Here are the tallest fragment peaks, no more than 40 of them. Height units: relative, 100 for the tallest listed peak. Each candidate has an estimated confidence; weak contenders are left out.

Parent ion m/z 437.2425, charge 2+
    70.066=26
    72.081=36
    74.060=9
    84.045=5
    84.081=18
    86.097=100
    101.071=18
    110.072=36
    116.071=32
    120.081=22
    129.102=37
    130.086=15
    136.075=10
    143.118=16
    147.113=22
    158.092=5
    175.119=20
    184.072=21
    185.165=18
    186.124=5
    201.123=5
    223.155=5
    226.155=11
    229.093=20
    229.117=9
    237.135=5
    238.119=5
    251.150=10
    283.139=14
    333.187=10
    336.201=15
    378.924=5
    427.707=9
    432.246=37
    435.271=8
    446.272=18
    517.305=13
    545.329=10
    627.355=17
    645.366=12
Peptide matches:
1. LDQALSAR - secure
Elemental formula: C36H64N12O13; Intensity explained: 33%; Residues whose order the peaks leave open: L1-D2, S6-A7
Ion assignments: 84.045 imm Q-NH3; 86.097 imm L/I; 101.071 imm Q; 158.092 y1-NH3; 175.119 y1; 201.123 a2; 229.117 b2; 333.187 y3; 446.272 y4; 517.305 y5; 627.355 y6-H2O; 645.366 y6

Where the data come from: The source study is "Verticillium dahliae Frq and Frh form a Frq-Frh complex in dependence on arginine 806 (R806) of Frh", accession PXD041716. Organism: Verticillium dahliae JR2. Sample details: strain: JR2; material: mycelium; medium: simulated xylem medium; time: 2 days; extract: GFP pull-down eluate. Protease used: trypsin. The spectra were recorded on Q Exactive HF. Fragments with a clear isotope pattern were recalculated as singly charged ions.